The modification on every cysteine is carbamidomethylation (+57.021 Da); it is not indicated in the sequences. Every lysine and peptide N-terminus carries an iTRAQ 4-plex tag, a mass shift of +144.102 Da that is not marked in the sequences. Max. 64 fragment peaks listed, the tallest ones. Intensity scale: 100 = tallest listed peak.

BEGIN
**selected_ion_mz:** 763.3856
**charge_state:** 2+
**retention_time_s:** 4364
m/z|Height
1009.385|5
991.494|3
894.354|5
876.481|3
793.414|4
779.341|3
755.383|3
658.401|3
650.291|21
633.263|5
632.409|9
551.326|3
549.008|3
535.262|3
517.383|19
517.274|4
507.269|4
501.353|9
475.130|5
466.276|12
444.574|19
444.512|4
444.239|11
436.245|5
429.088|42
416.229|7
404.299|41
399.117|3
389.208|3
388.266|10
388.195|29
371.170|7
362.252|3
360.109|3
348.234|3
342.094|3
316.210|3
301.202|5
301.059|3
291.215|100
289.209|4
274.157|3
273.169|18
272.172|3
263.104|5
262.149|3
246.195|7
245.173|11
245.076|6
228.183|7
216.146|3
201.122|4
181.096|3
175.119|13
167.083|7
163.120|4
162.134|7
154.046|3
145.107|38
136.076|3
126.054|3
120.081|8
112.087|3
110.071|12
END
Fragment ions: y1 +K 291.215 | y2 +L 404.299 | y3 +I 517.383 | y4 +D 632.409 | y6 +ED 876.481 | b1 +Q 273.169 | b2 +D 388.195 | b3 +F 535.262 | b4 +D 650.291 | b5 +E 779.341 | b6 +D 894.354 | b7 +D 1009.385 | b2-NH3 371.170 | b4-NH3 633.263 | a1 245.173 | a3 507.269 | DE internal 245.076 | DF internal 263.104 | DED-H2O internal 342.094 | DED internal 360.109 | DEDD internal 475.130 | immonium F 120.081 | cleaved tag 145.107
Hits:
1. QDFDEDDILK, confident
Molecular formula: C61[13C]6H104N14[15N]2O24; Monoisotopic mass: 1524.7551 Da; Error: +1.0 ppm; Matched intensity: 58%; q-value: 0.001; Measured neutral mass: 1524.757 Da; Order not shown by the fragments: none

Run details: In terms of species, the sample is from Homo sapiens. Protease for the digest: trypsin. Tandem mass spectra were obtained on LTQ Orbitrap Velos.